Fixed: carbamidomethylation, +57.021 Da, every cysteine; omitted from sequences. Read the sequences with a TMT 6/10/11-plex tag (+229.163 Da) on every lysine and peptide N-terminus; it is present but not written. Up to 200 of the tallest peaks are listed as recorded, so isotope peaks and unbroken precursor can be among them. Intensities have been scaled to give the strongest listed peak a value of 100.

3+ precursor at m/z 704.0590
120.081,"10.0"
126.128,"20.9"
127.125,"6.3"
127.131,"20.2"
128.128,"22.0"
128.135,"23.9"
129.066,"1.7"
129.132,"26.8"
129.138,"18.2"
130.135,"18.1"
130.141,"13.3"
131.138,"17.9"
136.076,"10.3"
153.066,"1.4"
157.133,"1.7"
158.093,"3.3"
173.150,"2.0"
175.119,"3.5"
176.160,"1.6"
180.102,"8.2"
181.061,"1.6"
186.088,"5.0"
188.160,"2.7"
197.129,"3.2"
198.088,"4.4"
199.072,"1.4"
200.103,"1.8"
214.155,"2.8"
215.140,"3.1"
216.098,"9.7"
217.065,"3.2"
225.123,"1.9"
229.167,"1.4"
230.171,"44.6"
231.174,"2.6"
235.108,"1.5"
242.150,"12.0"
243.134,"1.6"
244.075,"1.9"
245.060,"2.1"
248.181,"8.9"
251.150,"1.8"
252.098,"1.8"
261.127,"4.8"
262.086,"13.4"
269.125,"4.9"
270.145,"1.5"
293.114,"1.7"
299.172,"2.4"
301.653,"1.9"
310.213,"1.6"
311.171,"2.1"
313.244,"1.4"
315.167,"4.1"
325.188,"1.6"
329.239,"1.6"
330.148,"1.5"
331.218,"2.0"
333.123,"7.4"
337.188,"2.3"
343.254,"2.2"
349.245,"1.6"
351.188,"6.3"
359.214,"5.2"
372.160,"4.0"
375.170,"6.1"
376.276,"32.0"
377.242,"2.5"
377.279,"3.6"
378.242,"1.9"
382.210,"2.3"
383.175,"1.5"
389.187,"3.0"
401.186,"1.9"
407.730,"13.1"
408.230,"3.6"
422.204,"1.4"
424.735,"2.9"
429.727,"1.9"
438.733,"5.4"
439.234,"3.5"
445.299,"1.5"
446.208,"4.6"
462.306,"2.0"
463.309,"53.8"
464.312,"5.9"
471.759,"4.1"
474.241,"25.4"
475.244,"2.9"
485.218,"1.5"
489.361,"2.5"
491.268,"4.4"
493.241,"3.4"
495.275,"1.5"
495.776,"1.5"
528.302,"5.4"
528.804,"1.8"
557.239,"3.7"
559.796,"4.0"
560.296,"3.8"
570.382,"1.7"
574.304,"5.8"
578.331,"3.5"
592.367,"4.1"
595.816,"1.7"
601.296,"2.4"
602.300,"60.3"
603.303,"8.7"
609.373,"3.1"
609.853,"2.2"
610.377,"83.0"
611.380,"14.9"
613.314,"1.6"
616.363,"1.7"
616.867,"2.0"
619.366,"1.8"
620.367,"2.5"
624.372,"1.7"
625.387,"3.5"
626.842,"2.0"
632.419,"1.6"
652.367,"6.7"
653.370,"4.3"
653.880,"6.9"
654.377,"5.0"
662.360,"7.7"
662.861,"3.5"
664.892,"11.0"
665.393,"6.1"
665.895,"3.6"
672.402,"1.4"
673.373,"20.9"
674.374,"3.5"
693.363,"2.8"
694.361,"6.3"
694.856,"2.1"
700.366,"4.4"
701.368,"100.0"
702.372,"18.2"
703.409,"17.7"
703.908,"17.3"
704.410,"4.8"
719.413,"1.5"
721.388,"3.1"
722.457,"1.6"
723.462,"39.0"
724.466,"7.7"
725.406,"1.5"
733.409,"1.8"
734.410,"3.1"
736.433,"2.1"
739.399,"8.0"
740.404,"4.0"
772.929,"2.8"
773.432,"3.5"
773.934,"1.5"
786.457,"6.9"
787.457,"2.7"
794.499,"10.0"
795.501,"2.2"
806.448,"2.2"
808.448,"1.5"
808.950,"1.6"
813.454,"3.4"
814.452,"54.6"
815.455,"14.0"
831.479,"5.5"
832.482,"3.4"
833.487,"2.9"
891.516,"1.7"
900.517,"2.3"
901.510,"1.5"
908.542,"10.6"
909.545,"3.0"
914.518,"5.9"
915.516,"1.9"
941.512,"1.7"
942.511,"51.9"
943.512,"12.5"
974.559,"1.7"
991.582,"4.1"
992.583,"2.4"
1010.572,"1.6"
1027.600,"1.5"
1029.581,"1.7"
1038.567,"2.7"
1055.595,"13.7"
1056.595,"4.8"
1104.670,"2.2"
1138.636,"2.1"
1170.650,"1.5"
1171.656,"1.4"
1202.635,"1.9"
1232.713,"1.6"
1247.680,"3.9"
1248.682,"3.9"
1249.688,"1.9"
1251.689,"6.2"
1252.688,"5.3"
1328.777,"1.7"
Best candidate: EDQVIQLM(ox)NAIFSK (secure)
PTMs: oxidation on M8
Error: +0.3 ppm
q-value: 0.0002
Protein match: Dolichyl-diphosphooligosaccharide--protein glycosyltransferase subunit 2 (RPN2, P04844)
Species: Homo sapiens
Measured neutral mass: 2109.155 Da
Order not fixed by the main ion series: none
Fragment matches:
m/z 120.081: imm(F)
m/z 126.128: reporter
m/z 127.125: reporter
m/z 127.131: reporter
m/z 128.128: reporter
m/z 128.135: reporter
m/z 129.132: reporter
m/z 129.138: reporter
m/z 130.135: reporter
m/z 130.141: reporter
m/z 131.138: reporter
m/z 158.093: int(NA-CO)
m/z 186.088: int(NA)
m/z 214.155: int(IQ-CO)
m/z 230.171: cleaved tag
m/z 231.174: cleaved tag isotope
m/z 235.108: int(FS)
m/z 242.150: int(IQ)
m/z 261.127: int(LM(ox))
m/z 262.086: int(M(ox)N)
m/z 299.172: int(NAI)
m/z 331.218: a1
m/z 333.123: int(M(ox)NA)
m/z 359.214: b1
m/z 375.170: int(LM(ox)N)
m/z 376.276: y1
m/z 377.279: y1 isotope
m/z 389.187: int(QLM(ox))
m/z 445.299: y2-H2O
m/z 446.208: int(LM(ox)NA)
m/z 463.309: y2
m/z 464.312: y2 isotope
m/z 474.241: b2
m/z 475.244: b2 isotope
m/z 574.304: a3
m/z 592.367: y3-H2O
m/z 602.300: b3
m/z 603.303: b3 isotope
m/z 610.377: y3
m/z 611.380: y3 isotope
m/z 673.373: a4
m/z 674.374: a4 isotope
m/z 701.368: b4
m/z 702.372: b4 isotope
m/z 723.462: y4
m/z 724.466: y4 isotope
m/z 786.457: a5
m/z 787.457: a5 isotope
m/z 794.499: y5
m/z 795.501: y5 isotope
m/z 814.452: b5
m/z 815.455: b5 isotope
m/z 891.516: y6-NH3
m/z 908.542: y6
m/z 909.545: y6 isotope
m/z 914.518: a6
m/z 915.516: a6 isotope
m/z 942.511: b6
m/z 943.512: b6 isotope
m/z 991.582: y7-CH4SO
m/z 992.583: y7-CH4SO isotope
m/z 1027.600: a7
m/z 1038.567: b7-NH3
m/z 1055.595: b7
m/z 1056.595: b7 isotope
m/z 1104.670: y8-CH4SO
m/z 1138.636: b8-CH4SO
m/z 1202.635: b8

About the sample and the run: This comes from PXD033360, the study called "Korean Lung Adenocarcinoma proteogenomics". Organism: Homo sapiens. The sample: material: lung tissue; clinical group: never-smoker lung adenocarcinoma without EGFR or ALK alteration; extract: tryptic peptides, high-pH reversed-phase fraction, global proteome; fraction: 10. Digestion of the proteins employed trypsin. Instrument: Q Exactive; fragmentation: HCD.